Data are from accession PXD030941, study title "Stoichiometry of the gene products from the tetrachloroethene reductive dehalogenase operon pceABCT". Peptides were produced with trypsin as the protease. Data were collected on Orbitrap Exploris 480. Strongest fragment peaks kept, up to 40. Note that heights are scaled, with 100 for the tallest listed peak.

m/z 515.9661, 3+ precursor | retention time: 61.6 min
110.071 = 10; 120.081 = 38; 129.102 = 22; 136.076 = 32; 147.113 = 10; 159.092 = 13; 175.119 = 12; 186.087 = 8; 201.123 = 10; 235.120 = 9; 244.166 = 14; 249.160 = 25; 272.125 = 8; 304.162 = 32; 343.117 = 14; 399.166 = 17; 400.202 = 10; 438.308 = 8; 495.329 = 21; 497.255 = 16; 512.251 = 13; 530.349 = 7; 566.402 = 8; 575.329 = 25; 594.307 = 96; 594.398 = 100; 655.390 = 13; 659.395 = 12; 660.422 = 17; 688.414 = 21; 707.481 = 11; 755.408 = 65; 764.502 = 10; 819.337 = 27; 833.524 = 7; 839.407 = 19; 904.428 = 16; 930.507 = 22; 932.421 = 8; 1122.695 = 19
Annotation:
110.071	Imm-H
400.202	y3
438.308	b4
495.329	b5
497.255	y4
566.402	a6
594.307	y5
594.398	b6
707.481	b7
764.502	b8
833.524	b9-H2O
839.407	y8
Suggested sequence: KPVLGVIGSTPPHLM
Assignment confidence: confident
Other candidates: none close
Molecular formula: C71H120N18O18S; Monoisotopic mass: 1544.8749 Da; Precursor error: +1.0 ppm; Matched intensity: 37%; Backbone bonds with an ion: 8 of 14; Termini: one end was not made by the enzyme; Order taken from the database: K1-L4, S9-T10, H13-M15